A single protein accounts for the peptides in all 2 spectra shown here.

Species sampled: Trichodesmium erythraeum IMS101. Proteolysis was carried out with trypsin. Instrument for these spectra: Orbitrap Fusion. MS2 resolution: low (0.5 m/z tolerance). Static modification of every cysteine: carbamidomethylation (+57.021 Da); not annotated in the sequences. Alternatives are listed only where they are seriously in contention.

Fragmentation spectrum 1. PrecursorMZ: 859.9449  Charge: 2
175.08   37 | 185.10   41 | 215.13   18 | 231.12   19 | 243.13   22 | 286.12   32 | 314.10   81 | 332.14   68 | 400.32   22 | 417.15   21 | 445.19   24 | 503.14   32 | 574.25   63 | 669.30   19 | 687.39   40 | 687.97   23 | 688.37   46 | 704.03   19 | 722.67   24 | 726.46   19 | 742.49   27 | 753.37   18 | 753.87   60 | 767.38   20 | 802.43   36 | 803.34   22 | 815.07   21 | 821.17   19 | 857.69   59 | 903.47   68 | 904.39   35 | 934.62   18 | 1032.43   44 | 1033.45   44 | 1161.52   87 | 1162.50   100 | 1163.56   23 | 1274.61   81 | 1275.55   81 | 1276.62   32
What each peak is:
- 503.14: y4
- 574.25: y5
- 687.39: y6
- 802.43: y7
- 903.47: y8
- 1161.52: y10
- 1274.61: y11
- 332.14: b3
- 445.19: b4
- 286.12: y2-NH3
- 185.10: b2-H2O
- 314.10: b3-H2O
- 669.30: b6-H2O
- 417.15: a4
- 175.08: y1 or a2
- 1032.43: y9 or b9
- 803.34: y7 iso1
- 904.39: y8 iso1
- 1275.55: y11 iso1
Potential peptides: {"TTEILEETDLASLQR": "high, 99%"}

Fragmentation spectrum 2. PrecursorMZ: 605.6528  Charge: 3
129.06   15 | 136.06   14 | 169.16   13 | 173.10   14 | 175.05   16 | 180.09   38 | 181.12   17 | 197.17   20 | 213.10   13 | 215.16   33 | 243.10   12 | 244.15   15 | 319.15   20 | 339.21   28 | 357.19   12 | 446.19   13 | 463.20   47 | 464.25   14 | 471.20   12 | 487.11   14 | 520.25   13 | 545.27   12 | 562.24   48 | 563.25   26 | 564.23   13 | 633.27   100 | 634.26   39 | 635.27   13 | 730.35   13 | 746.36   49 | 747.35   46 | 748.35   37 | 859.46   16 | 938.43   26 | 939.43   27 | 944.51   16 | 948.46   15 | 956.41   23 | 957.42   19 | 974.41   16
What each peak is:
- 175.05: y1
- 463.20: y3
- 562.24: y4
- 633.27: y5
- 746.36: y6
- 859.46: y7
- 974.41: y8
- 730.35: y12²⁺
- 243.10: b2
- 357.19: b3
- 956.41: b8
- 446.19: y3-NH3
- 545.27: y4-NH3
- 339.21: b3-H2O
- 938.43: b8-H2O
- 939.43: b8-NH3
- 215.16: a2
- 464.25: y3 iso1
- 634.26: y5 iso1
Potential peptides: {"ELNLENKDILAVCQR": "high, 99%"}

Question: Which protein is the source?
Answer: Translation initiation factor IF-2 (infB, Q10XM3).

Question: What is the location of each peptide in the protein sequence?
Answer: ELNLENKDILAVCQR (14-28), TTEILEETDLASLQR (542-556).

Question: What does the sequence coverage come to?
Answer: 30 of 1059 residues covered (3%).